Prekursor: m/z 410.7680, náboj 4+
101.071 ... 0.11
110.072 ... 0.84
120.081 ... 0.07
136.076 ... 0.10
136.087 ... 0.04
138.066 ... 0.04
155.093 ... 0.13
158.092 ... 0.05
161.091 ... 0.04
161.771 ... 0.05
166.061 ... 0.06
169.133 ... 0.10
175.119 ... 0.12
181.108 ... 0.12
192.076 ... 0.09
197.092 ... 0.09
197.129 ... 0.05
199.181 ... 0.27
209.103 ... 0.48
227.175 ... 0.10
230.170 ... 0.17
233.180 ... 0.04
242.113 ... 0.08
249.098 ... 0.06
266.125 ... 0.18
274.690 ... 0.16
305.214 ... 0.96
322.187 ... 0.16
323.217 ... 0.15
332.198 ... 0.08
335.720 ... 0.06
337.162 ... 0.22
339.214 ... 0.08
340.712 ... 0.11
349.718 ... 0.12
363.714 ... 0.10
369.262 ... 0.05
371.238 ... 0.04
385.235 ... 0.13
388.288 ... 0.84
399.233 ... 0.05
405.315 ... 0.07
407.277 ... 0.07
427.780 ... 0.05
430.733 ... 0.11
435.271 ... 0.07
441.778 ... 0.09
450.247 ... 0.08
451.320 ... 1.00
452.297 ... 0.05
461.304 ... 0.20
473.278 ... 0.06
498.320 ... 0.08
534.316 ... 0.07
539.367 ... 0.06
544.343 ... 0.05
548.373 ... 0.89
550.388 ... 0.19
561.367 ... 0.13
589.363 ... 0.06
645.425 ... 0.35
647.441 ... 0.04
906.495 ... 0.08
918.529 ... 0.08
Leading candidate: LLAHQK[TMTpro]PPK[TMTpro] - 99%
Molecular formula: C64[13C]14H132N16[15N]4O17
Mass error: -0.1 ppm
Intensity explained: 52%
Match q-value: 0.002
Source protein: ATP-dependent 6-phosphofructokinase, liver type (PFKL, P17858)
Residues: 387-395
Order not shown by the fragments: A3-H4
Fragment matches:
101.071,Imm-Q
110.072,Imm-H
199.181,a2
227.175,b2
274.690,y2^2
305.214,cleaved tag
322.187,internal LAH
323.217,y3^2
337.162,internal AHQ
407.277,a4
435.271,b4
450.247,internal LAHQ
451.320,y1
498.320,b6^2
539.367,y4^2
548.373,y2
645.425,y3

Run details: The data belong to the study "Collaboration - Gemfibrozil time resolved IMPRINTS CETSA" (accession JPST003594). Species of origin: Homo sapiens. enzyme=trypsin. Peptides were fragmented with HCD and the spectra were recorded on Q Exactive.